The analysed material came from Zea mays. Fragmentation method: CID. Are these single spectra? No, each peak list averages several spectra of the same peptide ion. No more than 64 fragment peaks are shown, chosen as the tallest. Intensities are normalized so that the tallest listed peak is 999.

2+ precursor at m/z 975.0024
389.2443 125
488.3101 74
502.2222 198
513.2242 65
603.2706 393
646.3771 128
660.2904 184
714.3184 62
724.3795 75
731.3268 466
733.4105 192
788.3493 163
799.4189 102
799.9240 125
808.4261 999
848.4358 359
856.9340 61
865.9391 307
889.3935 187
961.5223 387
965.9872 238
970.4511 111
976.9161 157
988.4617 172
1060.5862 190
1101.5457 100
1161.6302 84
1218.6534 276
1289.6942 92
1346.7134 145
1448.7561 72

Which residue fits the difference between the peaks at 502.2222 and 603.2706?
Gap: 101.0484 | Match: threonine (T) | Residue mass: 101.0477

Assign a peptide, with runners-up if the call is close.
1. AFDPATGAGTVIDSGTVITR | 0.99

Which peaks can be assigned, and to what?
389.2443	y3
488.3101	y4
646.3771	y6
733.4105	y7
848.4358	y8
961.5223	y9
1060.5862	y10
1161.6302	y11
1218.6534	y12
1289.6942	y13
1346.7134	y14
724.3795	y15(2+)
808.4261	y17(2+)
865.9391	y18(2+)
502.2222	b5
603.2706	b6
660.2904	b7
731.3268	b8
788.3493	b9
889.3935	b10
988.4617	b11
1101.5457	b12
799.4189	y17-H2O(2+)
856.9340	y18-H2O(2+)
970.4511	b11-H2O
965.9872	p-H2O(2+)
799.9240	y17-H2O(2+) isotope

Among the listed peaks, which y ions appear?
y3, y4, y6, y7, y8, y9, y10, y11, y12, y13, y14, y15, y17 and y18.

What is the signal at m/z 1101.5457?
At m/z 1101.5457 the ion is b12, which denotes the first 12 residues (AFDPATGAGTVI), charge 1+.